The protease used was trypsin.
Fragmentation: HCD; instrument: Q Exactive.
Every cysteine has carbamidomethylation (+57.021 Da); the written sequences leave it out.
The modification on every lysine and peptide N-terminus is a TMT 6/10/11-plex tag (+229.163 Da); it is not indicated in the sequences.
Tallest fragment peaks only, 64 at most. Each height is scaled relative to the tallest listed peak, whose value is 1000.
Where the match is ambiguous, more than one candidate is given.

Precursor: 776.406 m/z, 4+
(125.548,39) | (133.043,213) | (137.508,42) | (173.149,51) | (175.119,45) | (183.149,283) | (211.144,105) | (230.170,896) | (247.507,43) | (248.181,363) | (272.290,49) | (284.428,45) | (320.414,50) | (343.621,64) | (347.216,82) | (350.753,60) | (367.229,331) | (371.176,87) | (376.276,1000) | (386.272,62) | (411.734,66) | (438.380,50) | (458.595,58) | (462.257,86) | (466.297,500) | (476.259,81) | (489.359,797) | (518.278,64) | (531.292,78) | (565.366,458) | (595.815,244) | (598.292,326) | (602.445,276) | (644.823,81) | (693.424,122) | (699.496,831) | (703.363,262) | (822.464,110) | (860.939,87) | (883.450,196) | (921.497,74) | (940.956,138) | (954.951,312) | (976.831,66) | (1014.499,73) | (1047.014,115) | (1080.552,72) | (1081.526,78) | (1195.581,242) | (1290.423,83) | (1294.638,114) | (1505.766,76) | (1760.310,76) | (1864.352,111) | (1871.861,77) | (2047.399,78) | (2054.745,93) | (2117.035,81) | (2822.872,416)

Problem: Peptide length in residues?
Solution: Length: 23 residues.

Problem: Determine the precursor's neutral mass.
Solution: 3101.595 Da, obtained as 4 × (m/z − 1.00728).

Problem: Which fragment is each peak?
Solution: y1 = 376.276, intact tag = 230.170, y4 = 699.496, y2 = 489.359, b2 = 466.297, b3 = 565.366, b1 = 367.229, b8^2 = 598.292, int(PL-CO) = 183.149, y3 = 602.445, b8 = 1195.581, immonium C(cam) = 133.043, b4 = 693.424, b9 = 1294.638, b5 = 822.464, int(PL) = 211.144, int(CPL) = 371.176, b4^2 = 347.216, b6^2 = 476.259, b7 = 1080.552, b5^2 = 411.734

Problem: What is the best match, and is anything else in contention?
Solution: HVVQEEEDVQTAM[Oxidation]ACLASCPLLK - 90%